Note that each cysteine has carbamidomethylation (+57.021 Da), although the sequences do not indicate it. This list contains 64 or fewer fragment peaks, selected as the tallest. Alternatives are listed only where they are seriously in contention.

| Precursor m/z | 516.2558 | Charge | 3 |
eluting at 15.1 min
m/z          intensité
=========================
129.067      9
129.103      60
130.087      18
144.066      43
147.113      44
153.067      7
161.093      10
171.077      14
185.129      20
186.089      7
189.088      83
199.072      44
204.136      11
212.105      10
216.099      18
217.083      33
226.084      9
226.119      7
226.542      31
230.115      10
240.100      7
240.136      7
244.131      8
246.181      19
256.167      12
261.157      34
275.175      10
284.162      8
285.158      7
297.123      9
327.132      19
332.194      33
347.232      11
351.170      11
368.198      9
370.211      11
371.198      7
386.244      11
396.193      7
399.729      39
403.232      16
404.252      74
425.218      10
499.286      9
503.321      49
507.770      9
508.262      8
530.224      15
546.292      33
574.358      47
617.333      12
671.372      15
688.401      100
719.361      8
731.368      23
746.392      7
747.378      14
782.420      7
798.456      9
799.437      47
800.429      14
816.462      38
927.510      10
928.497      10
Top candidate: LKEQAEEGCNIAGK (0.90)
Chemical formula: C63H107N19O24S; Monoisotopic mass: 1545.7457 Da; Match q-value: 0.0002; Measured neutral mass: 1545.746 Da; Order not shown by the fragments: L1-Q4, A5-E7, G8-I11
Fragment assignments: 129.103: y1-H2O | 130.087: y1-NH3 | 147.113: y1 | 204.136: y2 | 275.175: y3 | 499.286: b4 | 719.361: y7

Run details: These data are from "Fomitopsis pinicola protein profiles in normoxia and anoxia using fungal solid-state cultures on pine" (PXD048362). Sample organism: Fomitopsis pinicola. Digestion enzyme: trypsin. The mass spectrometer was Orbitrap Exploris 480.